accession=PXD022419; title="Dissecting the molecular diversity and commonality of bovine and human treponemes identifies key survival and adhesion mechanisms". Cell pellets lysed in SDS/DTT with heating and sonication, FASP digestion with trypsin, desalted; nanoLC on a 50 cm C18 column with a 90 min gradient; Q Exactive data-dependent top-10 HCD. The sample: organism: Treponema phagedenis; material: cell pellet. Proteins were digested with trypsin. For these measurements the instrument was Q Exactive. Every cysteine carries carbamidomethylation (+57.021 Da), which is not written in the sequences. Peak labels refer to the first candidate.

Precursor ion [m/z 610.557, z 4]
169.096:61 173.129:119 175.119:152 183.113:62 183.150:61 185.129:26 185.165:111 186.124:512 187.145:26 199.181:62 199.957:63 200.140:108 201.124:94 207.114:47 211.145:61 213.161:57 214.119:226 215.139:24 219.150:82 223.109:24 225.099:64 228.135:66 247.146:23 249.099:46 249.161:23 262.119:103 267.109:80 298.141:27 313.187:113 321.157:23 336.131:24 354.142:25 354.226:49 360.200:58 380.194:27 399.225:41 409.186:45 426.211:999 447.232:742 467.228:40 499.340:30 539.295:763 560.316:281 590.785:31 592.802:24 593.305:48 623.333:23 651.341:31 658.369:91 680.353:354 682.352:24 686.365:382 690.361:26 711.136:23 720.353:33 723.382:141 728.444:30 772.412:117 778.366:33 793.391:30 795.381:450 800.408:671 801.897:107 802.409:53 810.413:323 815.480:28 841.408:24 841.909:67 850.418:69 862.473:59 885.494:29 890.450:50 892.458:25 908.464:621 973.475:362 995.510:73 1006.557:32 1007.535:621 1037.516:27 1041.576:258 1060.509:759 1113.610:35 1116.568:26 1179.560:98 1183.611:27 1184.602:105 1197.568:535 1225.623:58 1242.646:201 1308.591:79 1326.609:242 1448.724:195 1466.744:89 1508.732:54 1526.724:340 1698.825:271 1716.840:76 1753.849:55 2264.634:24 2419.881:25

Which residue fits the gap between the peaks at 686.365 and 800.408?
The observed gap, 114.043, agrees with the residue mass of asparagine (N), 114.043.

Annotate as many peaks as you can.
internal-LS-CO	173.129
y1+	175.119
internal-LS-H2O	183.113
internal-NL-CO	200.140
internal-LS	201.124
internal-HS	225.099
internal-NL	228.135
internal-EH-H2O	249.099
internal-FN	262.119
internal-EH	267.109
internal-EHS-H2O	336.131
internal-EHS	354.142
y3+	360.200
internal-IEH	380.194
b4-NH3+	409.186
b4+	426.211
y4+	447.232
internal-SIEH	467.228
b5+	539.295
y5+	560.316
a6+	658.369
b6+	686.365
b12++	690.361
y12++	720.353
y6+	723.382
a7+	772.412
y7-NH3+	793.391
b7+	800.408
y7+	810.413
b15-NH3++	850.418
y8+	973.475
y9+	1060.509
b10+	1113.610
y10-H2O+	1179.560
y10+	1197.568
b11-NH3+	1225.623
b11+	1242.646
y11-H2O+	1308.591
y11+	1326.609
b13-H2O+	1448.724
b13+	1466.744
y13+	1526.724
b15-H2O+	1698.825
b15+	1716.840
y15+	1753.849

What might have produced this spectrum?
1. RGPDIFNLSIEHSYSYISNAR - very high

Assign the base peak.
m/z 426.211 is b4+: the first 4 residues (RGPD), charge 1+.

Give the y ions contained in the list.
y1, y3, y4, y5, y6, y7, y8, y9, y10, y11, y12, y13 and y15.

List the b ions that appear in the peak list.
b4, b5, b6, b7, b10, b11, b12, b13 and b15.